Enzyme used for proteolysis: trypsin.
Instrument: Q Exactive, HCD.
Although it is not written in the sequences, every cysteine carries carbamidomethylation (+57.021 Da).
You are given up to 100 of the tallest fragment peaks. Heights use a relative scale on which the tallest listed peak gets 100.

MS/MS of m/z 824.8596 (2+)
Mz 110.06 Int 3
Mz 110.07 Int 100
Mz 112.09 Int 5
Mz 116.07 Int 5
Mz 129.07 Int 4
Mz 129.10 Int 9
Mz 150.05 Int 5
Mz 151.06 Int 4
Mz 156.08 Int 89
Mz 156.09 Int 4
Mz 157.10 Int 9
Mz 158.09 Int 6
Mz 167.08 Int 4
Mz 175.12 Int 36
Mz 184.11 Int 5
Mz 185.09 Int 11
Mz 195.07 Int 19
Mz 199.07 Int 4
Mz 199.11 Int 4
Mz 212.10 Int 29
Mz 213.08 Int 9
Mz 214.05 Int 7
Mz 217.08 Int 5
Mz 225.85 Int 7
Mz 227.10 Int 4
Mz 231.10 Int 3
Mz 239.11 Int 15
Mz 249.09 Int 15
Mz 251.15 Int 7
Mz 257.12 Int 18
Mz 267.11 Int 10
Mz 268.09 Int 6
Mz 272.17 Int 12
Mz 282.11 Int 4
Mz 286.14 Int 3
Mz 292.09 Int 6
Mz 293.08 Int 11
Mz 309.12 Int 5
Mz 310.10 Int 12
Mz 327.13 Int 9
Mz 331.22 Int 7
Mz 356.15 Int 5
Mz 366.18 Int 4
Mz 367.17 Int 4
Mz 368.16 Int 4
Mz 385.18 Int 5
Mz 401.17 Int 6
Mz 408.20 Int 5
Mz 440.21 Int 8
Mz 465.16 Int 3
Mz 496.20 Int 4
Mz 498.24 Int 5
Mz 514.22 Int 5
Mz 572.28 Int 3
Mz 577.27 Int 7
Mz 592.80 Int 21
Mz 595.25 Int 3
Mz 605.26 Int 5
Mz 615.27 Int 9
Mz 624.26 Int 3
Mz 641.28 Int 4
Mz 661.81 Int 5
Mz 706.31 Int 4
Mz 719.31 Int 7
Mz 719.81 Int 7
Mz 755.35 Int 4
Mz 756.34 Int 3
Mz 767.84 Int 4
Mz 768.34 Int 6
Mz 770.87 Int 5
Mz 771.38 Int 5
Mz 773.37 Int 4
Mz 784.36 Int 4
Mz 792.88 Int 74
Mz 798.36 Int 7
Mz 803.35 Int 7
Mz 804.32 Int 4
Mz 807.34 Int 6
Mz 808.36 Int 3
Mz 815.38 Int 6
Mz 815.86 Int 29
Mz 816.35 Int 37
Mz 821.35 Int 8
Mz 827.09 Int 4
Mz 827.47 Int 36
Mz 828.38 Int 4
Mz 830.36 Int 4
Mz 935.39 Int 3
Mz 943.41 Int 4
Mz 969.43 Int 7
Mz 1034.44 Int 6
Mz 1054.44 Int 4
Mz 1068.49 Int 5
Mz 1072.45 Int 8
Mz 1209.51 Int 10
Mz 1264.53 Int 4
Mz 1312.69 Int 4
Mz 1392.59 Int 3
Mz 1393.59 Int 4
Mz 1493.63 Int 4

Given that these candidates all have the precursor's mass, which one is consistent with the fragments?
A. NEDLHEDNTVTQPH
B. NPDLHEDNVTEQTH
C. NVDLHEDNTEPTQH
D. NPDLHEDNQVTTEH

Result: B, NPDLHEDNVTEQTH. How many b and y ions does each candidate match? 3 for A, 24 for B, 5 for C and 17 for D.

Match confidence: almost certain, 99%
Fragment matches:
- H immonium, 110.07
- y1, 156.08
- parent-NH3++, 816.35
- b2, 212.10
- parent-H2O++, 815.86
- b2-NH3, 195.07
- y2, 257.12
- y2-H2O, 239.11
- b3-NH3, 310.10
- int PD-CO, 185.09
- y10, 1209.51
- int HE, 267.11
- b3, 327.13
- y5, 615.27
- int PD, 213.08
- b4, 440.21
- b7, 821.35
- y9, 1072.45
- int LH, 251.15
- b5, 577.27
- y12++, 719.31
- y13++ iso1, 768.34
- b9, 1034.44
- a2, 184.11
- b3-H2O, 309.12
- y10++, 605.26
- y4, 514.22
- y11++, 661.81
- y3, 385.18
- b7-NH3, 804.32
- y3-NH3, 368.16
- b6, 706.31
- b13, 1493.63
- y8, 943.41
- y7, 828.38
- y13++, 767.84
- b12 iso1, 1393.59
- y9-H2O, 1054.44
- b11, 1264.53
- int DLH, 366.18
- y3-H2O, 367.17
- b11-NH3++, 624.26
- int TE, 231.10
- b12, 1392.59
- b8, 935.39